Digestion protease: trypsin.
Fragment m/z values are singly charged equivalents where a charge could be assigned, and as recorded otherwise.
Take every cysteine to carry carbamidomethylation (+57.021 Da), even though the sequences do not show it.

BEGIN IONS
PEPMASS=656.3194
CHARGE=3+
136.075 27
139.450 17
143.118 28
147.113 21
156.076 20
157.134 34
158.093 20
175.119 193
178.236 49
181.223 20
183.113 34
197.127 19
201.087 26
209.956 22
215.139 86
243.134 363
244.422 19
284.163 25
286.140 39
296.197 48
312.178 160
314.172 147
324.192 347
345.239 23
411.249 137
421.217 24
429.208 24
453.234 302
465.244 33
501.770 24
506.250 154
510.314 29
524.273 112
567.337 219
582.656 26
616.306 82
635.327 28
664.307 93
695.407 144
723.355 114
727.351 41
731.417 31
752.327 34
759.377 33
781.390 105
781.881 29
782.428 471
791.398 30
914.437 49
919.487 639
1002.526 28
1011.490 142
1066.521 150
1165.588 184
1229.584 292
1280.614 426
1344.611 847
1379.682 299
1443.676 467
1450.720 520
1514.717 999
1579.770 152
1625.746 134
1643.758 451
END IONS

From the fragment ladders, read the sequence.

From precursor m/z 656.3194 and charge 3+, the neutral mass comes to 1965.936 Da.

y ladder (C-terminus first), start = water + proton (19.018):
y1 175.119: +156.101 = R
y2 312.178: +137.059 = H
y3 411.249: +99.071 = V
y4 510.314: +99.065 = V
y5 567.337: +57.023 = G
y7 782.428: +215.091 = perhaps N + T, or Q + S (order unknown)
y8 919.487: +137.059 = H
y9 1066.521: +147.034 = M(+15.99)
y10 1229.584: +163.063 = Y
y11 1344.611: +115.027 = D
y12 1443.676: +99.065 = V
y13 1514.717: +71.041 = A
y14 1643.758: +129.041 = E
Step from the final y ion to the whole peptide (MH+): 323.19 = a stretch that the mass alone does not identify

b fragments, read from the N-terminus, starting with one proton (1.007):
b(n) 324.192: +323.185 = a stretch that the mass alone does not identify
b(n) 453.234: +129.042 = E
b(n) 524.273: +71.039 = A

Reading, N- to C-terminus: [gap 323.185]EAVDYM(ox)H[gap 215.091]GVVHR (unresolved stretches are given as masses).

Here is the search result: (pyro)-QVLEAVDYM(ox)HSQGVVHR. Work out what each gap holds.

(pyro)-QVL weighs 323.185, for the gap of 323.185.
SQ weighs 215.091, for the gap of 215.091.
Total: 1965.937 Da calculated, 1965.936 Da from the precursor.

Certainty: 99%
Assignments:
- 136.08: imm(Y)
- 158.09: y1-NH3
- 175.12: y1
- 183.11: a2
- 201.09: internal EA
- 215.14: internal LE-CO
- 243.13: internal LE
- 286.14: internal AVD
- 296.20: a3
- 312.18: y2
- 314.17: internal LEA
- 324.19: b3
- 411.25: y3
- 453.23: b4
- 510.31: y4
- 524.27: b5
- 567.34: y5
- 782.43: y7
- 919.49: y8
- 1002.53: y9-CH4SO
- 1066.52: y9
- 1165.59: y10-CH4SO
- 1229.58: y10
- 1280.61: y11-CH4SO
- 1344.61: y11
- 1379.68: y12-CH4SO
- 1443.68: y12
- 1450.72: y13-CH4SO
- 1514.72: y13
- 1579.77: y14-CH4SO
- 1625.75: y14-H2O
- 1643.76: y14